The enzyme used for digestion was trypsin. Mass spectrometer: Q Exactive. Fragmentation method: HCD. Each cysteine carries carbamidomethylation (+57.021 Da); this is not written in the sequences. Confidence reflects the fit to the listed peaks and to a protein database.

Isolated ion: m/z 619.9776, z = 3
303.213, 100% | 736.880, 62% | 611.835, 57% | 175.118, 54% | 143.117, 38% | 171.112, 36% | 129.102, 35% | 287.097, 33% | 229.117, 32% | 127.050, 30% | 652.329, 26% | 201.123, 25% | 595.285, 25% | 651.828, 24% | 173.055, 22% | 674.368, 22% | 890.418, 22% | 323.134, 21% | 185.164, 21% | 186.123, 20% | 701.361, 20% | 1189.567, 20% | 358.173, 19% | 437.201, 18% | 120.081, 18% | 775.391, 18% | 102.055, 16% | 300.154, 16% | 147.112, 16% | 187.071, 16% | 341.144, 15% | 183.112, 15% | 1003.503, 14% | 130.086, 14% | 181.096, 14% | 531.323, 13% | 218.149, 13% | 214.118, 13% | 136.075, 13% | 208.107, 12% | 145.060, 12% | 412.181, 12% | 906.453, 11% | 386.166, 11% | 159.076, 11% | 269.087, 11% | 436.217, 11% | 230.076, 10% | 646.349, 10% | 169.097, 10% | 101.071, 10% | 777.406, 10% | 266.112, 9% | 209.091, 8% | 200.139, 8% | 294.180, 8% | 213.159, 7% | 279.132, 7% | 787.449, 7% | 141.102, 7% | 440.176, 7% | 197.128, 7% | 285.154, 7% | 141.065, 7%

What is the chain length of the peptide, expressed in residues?
A total of 17 residues.

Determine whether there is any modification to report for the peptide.
No, none to report.

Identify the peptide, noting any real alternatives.
GDNVAVIGELDEDLDKR
ID confidence: secure, 99%

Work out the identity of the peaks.
- Imm-E, 102.055
- VA-CO internal, 143.117
- a2+, 145.060
- GE-CO internal, 159.076
- VA internal, 171.112
- b2+, 173.055
- y1+, 175.118
- VI-CO internal, 185.164
- NV-CO internal, 186.123
- GE internal, 187.071
- LD-CO internal, 201.123
- VI internal, 213.159
- NV internal, 214.118
- LD internal, 229.117
- DN internal, 230.076
- b3-H2O+, 269.087
- NVA internal, 285.154
- b3+, 287.097
- IGE internal, 300.154
- y2+, 303.213
- a4+, 358.173
- b4+, 386.166
- y7-NH3++, 437.201
- b5-NH3+, 440.176
- y4+, 531.323
- y10++, 595.285
- y5+, 646.349
- y11++, 651.828
- b7-NH3+, 652.329
- y12++, 701.361
- y13++, 736.880
- y6+, 775.391
- y14-H2O++, 777.406
- y7+, 890.418
- y8+, 1003.503
- y10+, 1189.567

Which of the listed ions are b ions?
b2, b3 and b4.

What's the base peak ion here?
The peak at m/z 303.213 comes from y2+, that is, the last 2 residues (KR), charge 1+.

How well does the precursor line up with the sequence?
Computed m/z 619.9778, giving -0.3 ppm error.